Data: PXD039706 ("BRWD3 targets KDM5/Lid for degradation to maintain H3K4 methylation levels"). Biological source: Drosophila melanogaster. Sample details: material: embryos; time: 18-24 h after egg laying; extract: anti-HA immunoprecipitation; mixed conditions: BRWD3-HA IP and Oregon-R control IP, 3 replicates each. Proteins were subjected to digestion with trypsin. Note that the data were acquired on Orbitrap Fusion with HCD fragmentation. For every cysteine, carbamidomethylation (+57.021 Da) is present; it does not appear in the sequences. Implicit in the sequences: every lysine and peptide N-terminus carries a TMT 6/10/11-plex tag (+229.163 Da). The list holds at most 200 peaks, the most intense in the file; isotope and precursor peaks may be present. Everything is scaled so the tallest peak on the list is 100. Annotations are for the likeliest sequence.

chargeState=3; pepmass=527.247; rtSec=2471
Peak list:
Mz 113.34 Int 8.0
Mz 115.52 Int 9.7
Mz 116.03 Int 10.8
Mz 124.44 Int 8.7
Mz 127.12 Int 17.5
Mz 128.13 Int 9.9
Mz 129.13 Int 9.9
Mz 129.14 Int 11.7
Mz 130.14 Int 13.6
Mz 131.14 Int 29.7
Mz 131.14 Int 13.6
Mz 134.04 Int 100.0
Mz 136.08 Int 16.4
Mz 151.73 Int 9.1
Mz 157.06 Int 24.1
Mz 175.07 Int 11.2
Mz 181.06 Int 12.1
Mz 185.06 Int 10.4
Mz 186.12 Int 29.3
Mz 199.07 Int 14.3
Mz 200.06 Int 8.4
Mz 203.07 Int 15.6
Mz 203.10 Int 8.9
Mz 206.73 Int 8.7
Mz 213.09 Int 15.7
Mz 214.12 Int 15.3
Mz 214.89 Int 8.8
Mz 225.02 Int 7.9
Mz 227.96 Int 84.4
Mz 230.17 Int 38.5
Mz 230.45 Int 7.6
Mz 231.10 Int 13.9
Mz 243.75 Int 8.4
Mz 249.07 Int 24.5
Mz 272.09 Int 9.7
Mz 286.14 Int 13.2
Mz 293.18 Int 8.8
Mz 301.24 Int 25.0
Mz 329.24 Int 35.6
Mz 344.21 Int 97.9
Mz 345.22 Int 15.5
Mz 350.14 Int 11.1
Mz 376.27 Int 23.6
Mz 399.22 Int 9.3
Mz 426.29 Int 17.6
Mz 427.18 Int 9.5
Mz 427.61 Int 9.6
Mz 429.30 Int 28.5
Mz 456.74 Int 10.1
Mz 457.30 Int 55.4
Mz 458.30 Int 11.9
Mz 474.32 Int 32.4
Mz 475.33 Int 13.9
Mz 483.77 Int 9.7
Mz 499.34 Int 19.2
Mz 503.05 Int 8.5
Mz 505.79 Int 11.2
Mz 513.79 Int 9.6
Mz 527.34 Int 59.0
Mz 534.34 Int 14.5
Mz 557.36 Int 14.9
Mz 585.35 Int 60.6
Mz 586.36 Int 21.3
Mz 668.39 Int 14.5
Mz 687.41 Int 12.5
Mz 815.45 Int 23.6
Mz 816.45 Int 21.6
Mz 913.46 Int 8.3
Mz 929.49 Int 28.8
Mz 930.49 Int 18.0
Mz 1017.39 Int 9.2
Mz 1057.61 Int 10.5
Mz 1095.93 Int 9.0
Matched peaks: 134.04 y(1) +D, 249.07 y(2) +D, 344.21 b(1) +N, 457.30 b(2) +L, 585.35 b(3) +Q, 815.45 b(5) +TE, 929.49 b(6) +N, 116.03 y(1)-H2O, 668.39 b(4)-H2O, 429.30 a(2), 557.36 a(3), 230.17 tag ion, 127.12 tag reporter, 128.13 tag reporter, 129.13 tag reporter, 129.14 tag reporter, 130.14 tag reporter, 131.14 tag reporter, 131.14 tag reporter, 345.22 b(1)+i, 458.30 b(2)+i, 586.36 b(3)+i, 816.45 b(5)+i, 930.49 b(6)+i
Best match: NLQTENVESSDD, probability 0.99
Molecular formula: C60[13C]4H103N16[15N]O29; Matched intensity: 47%; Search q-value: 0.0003; Protein match: Large ribosomal subunit protein eL31 (RpL31, Q9V597); Position in protein: 113-124; Protein's organism: Drosophila melanogaster; Order not shown by the fragments: T4-E5, V7-S10